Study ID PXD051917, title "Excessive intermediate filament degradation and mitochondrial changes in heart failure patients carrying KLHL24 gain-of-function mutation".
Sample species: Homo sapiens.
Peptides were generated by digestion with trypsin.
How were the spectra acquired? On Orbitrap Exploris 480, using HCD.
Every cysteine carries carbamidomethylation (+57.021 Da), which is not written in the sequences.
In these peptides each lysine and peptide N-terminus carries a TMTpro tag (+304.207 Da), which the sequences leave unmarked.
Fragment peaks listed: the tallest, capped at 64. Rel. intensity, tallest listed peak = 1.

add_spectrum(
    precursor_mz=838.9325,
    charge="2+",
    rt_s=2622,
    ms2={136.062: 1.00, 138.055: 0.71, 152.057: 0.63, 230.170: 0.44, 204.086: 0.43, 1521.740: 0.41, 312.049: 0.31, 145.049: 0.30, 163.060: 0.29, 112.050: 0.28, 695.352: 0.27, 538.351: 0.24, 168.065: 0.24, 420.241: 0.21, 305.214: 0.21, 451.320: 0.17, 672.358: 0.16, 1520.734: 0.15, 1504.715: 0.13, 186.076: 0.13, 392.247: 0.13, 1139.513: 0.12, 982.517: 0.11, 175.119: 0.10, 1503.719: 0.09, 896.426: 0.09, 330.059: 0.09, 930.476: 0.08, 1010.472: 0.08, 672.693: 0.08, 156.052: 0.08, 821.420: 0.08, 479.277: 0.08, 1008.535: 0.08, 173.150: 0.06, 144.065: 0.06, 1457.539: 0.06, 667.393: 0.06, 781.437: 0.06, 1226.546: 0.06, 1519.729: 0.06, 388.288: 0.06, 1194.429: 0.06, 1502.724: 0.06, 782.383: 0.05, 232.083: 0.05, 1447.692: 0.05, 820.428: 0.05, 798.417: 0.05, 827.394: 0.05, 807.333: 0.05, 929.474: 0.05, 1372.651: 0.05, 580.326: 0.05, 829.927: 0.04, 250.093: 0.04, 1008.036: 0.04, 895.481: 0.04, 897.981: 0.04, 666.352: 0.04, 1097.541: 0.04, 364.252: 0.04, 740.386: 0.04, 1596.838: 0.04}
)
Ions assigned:
* 451.320 = y1+
* 538.351 = y2+
* 667.393 = y3+
* 781.437 = y4+
* 895.481 = y5+
* 982.517 = y6+
* 1097.541 = y7+
* 392.247 = b1+
* 479.277 = b2+
* 580.326 = b3+
* 695.352 = b4+
* 782.383 = b5+
* 896.426 = b6+
* 1010.472 = b7+
* 1139.513 = b8+
* 1226.546 = b9+
* 364.252 = a1+
* 829.927 = parent-H2O++
* 305.214 = cleaved tag
Proposed sequence: SSTDSNNESK, probability 0.99
PTMs: only the fixed ones; Molecular formula: C55[13C]14H115N15[15N]4O28; Monoisotopic mass: 1675.8510 Da; Error: -0.3 ppm; Matched intensity: 20%; Backbone bonds with an ion: 9 of 9; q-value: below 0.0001; Protein: Carboxypeptidase D (CPD, O75976); Species: Homo sapiens; Order not fixed by the main ion series: none